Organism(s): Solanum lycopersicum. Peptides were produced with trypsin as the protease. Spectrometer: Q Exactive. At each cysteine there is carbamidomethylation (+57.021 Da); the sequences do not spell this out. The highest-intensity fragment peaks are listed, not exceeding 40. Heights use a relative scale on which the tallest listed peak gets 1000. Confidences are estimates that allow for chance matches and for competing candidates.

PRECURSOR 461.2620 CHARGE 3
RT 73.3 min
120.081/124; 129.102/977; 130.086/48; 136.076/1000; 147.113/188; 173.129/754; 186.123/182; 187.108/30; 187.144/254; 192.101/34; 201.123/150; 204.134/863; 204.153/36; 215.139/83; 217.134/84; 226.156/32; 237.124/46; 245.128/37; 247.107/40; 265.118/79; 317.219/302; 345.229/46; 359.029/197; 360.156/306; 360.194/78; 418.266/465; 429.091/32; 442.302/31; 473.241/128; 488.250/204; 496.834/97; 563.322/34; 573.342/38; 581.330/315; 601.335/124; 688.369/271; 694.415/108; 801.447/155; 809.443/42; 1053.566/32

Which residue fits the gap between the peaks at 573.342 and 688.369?
The two peaks differ by 115.027; this matches aspartate (D), residue mass 115.027.

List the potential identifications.
SLKPFDLYTIGK [99%]

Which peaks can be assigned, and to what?
136.076,Imm-Y
129.102,y1-H2O
204.134,y2
173.129,a2
418.266,y4
581.330,y5
360.156,int(PFD)
317.219,y3
688.369,b6
187.144,int(TI-CO)
488.250,int(KPFD)
147.113,y1
186.123,y2-H2O
801.447,b7
201.123,b2
473.241,int(PFDL)
120.081,Imm-F
694.415,y6
217.134,int(PF-CO)
215.139,int(TI)
265.118,int(YT)
130.086,y1-NH3
237.124,int(YT-CO)
809.443,y7
247.107,int(YT-H2O)
573.342,b5
245.128,int(PF)
563.322,y5-H2O
226.156,int(KP)
1053.566,y9
187.108,y2-NH3

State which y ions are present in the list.
y1, y2, y3, y4, y5, y6, y7 and y9.